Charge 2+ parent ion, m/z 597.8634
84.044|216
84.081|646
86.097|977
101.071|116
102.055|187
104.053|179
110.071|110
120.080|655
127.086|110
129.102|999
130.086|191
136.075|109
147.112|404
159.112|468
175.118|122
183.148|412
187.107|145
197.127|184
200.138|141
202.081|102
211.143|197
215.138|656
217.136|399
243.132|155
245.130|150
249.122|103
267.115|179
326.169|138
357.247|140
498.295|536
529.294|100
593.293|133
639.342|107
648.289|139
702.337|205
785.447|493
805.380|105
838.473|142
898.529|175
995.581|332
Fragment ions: 147.112 y1 +K | 357.247 y3 +PI | 785.447 y8 | 898.529 y9 +L | 995.581 y10 +P | 498.295 y10 2+ | 200.138 b2 +KA | 838.473 b9 | 129.102 y1-H2O | 130.086 y1-NH3 | 84.081 imm K-NH3 | 86.097 imm L/I
Leading candidate: KAPLGSIGNPIK (90%)
Molecular formula: C54H95N15O15; Precursor mass error: -0.8 ppm; Bond coverage: 5 of 11; Protein match: Calpain 12 (capn12, A0A671VZW4); Residues: 16-27; Residues whose order the peaks leave open: K1-A2, G5-N9, P10-I11

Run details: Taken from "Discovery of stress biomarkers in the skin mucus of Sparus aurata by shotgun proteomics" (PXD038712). The sample derives from Sparus aurata. Conditions of this sample: material: skin mucus; treatment: hypoxia. The proteins had been digested by trypsin. Run on Q Exactive.